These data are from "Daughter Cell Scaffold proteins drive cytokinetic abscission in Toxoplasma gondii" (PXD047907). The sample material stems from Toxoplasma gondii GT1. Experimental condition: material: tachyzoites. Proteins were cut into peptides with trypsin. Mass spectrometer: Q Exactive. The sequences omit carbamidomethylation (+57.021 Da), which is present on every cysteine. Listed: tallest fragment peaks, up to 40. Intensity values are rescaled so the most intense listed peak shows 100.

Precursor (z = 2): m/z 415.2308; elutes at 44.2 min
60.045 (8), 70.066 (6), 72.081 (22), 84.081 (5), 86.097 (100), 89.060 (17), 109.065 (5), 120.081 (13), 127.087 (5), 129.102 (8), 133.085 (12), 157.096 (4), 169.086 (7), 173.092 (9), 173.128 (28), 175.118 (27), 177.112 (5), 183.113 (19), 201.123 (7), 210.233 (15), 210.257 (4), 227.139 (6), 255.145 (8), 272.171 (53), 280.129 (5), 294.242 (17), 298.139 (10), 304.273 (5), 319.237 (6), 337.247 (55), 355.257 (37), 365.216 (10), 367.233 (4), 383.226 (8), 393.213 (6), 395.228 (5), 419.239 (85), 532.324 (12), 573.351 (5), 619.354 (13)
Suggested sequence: [-17.0265]-QVSLFPR
Confidence in the match: near certain, 99%
PTMs: cyclisation to pyroglutamate on the N-terminus
Mass error: -2.8 ppm
Matched intensity: 62%
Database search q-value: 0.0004
Organism: Toxoplasma gondii
Residues whose order the peaks leave open: Q1-V2
Fragment ions: 175.118 -> y1 +R, 272.171 -> y2 +P, 419.239 -> y3 +F, 532.324 -> y4 +L, 619.354 -> y5 +S, 298.139 -> b3 +[-17.0265]-QVS, 255.145 -> y2-NH3, 280.129 -> b3-H2O, 393.213 -> b4-H2O, 183.113 -> a2, 173.128 -> internal-SL-CO, 201.123 -> internal-SL, 60.045 -> Imm-S, 70.066 -> Imm-P, 72.081 -> Imm-V, 86.097 -> Imm-L/I, 120.081 -> Imm-F